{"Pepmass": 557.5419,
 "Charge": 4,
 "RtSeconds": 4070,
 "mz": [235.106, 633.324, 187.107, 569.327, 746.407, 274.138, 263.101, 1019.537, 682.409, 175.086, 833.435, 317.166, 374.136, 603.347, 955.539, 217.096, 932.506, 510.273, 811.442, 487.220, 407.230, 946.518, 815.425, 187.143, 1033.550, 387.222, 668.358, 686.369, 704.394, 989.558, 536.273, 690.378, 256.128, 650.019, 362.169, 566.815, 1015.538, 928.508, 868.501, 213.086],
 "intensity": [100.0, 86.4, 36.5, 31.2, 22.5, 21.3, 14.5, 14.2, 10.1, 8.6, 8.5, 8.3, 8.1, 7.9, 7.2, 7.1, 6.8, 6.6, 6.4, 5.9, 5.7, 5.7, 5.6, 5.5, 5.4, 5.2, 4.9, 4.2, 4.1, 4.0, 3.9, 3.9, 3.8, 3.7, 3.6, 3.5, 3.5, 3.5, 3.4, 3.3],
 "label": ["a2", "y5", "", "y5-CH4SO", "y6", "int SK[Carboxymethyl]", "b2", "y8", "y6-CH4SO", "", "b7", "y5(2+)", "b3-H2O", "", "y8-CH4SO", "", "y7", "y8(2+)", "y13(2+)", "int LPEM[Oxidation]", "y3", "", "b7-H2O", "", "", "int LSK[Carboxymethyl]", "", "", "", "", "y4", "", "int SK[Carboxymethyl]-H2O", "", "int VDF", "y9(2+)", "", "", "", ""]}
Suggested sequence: DFETLKVDFLSK[Carboxymethyl]LPEM[Oxidation]LK [75%]

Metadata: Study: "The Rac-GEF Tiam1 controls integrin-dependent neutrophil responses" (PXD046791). The biological source of the sample is Mus musculus. The peptides result from digestion with trypsin. The spectra come from Orbitrap Fusion Lumos, and fragmentation was by HCD.